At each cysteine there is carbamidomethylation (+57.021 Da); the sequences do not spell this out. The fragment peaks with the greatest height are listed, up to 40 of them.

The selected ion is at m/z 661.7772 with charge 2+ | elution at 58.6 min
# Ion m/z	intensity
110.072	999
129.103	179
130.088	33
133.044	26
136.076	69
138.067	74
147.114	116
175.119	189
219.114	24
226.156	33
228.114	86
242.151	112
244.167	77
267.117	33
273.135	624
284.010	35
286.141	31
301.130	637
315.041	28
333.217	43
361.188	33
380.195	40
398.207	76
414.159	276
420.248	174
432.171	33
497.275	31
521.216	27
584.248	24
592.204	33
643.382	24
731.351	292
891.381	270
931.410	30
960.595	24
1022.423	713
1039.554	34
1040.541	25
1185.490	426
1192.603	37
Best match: HYMCPICGER (0.99)
Calculated monoisotopic mass: 1321.5366 Da; Share of listed intensity explained: 77%; Precursor neutral mass: 1321.540 Da
Peak identities: 175.119 -> y(1)+, 361.188 -> y(3)+, 521.216 -> y(4)+, 731.351 -> y(6)+, 891.381 -> y(7)+, 1022.423 -> y(8)+, 1185.490 -> y(9)+, 301.130 -> b(2)+, 432.171 -> b(3)+, 592.204 -> b(4)+, 584.248 -> y(9)-H2O++, 414.159 -> b(3)-H2O+, 273.135 -> a(2)+, 110.072 -> imm(H), 133.044 -> imm(C(cam)), 136.076 -> imm(Y)

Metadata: The sample was sourced from Homo sapiens. The sample: strain: HEK293T; material: cells; method: Q Exactive, data-dependent MS/MS. Enzymatic digestion was performed using trypsin. Fragmented by HCD.